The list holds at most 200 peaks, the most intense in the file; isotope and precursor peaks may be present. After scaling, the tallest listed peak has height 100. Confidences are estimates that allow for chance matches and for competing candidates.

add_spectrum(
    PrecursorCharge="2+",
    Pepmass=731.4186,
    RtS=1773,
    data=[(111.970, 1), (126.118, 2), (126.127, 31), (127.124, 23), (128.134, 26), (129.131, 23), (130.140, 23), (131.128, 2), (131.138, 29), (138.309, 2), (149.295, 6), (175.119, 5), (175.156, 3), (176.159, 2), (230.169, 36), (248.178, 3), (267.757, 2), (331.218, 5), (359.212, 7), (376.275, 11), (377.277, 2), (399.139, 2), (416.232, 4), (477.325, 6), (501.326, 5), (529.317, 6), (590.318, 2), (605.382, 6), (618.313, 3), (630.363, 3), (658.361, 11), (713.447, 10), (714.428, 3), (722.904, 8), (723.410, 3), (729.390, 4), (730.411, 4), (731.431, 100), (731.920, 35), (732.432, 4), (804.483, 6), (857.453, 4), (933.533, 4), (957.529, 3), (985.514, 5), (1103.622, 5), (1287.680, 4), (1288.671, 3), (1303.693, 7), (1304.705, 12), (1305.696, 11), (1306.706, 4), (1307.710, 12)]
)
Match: [TMT6plex]-EGLEAQQTK[TMT6plex], 0.99
PTMs: a TMT 6/10/11-plex tag on the N-terminus and a TMT 6/10/11-plex tag on K9
Theoretical neutral mass: 1460.8241 Da
Cleavages seen: 8 of 8
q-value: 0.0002
Protein: Mitochondrial potassium channel (Ccdc51, Q3URS9)
Organism: Mus musculus
Precursor neutral mass: 1460.823 Da
Residues whose order the peaks leave open: none
Interpreted peaks: 376.275 y1 +K[TMT6plex]; 477.325 y2 +T; 605.382 y3 +Q; 804.483 y5 +AQ; 1103.622 y8 +GLE; 359.212 b1 +[TMT6plex]-E; 416.232 b2 +G; 529.317 b3 +L; 658.361 b4 +E; 729.390 b5 +A; 857.453 b6 +Q; 985.514 b7 +Q; 331.218 a1; 501.326 a3; 630.363 a4; 722.904 p-NH3++; 230.169 cleaved tag; 126.118 reporter; 126.127 reporter; 127.124 reporter; 128.134 reporter; 129.131 reporter; 130.140 reporter; 131.138 reporter; 377.277 y1 isotope; 723.410 p-NH3++ isotope

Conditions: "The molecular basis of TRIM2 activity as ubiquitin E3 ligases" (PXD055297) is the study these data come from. The study covers Homo sapiens and Mus musculus. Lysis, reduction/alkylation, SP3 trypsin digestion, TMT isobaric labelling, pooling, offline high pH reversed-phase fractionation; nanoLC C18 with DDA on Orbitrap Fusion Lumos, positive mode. Experimental condition: method: TMT isobaric labelling, high pH reversed-phase fractionation, nanoLC-MS/MS DDA; fraction: fraction 7. The digestion used trypsin. Dissociation method: HCD.